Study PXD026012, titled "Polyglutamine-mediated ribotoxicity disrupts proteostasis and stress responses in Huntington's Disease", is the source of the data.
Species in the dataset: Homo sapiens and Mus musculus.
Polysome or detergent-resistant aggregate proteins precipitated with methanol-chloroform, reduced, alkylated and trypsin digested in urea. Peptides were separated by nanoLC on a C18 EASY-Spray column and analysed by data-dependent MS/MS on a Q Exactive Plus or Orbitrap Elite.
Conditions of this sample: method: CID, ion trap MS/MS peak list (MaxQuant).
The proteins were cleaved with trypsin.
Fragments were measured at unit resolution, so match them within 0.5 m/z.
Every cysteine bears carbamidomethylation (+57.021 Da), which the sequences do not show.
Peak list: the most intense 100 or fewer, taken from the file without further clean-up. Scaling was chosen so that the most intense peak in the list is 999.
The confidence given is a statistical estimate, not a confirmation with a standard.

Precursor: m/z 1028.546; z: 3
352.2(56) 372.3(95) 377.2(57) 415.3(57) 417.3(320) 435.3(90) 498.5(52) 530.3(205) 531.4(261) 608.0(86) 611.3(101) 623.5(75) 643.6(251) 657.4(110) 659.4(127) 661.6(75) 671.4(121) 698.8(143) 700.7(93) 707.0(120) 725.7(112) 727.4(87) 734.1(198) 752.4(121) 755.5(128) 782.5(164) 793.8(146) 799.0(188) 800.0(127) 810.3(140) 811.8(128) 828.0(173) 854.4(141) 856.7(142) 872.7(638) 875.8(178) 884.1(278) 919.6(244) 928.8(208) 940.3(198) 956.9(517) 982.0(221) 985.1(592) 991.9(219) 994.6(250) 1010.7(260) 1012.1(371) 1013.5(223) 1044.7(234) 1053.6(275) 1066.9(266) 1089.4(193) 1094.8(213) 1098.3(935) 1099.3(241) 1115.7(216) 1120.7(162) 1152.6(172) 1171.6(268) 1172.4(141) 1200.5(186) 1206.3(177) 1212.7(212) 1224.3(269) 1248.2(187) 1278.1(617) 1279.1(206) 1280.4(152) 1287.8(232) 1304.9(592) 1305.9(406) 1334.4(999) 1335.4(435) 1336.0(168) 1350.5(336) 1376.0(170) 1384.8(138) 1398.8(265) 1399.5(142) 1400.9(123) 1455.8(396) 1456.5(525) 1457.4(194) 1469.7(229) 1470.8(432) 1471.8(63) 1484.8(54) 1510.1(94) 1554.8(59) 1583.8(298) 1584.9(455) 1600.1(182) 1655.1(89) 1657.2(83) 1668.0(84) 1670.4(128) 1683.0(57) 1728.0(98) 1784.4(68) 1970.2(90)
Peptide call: unknown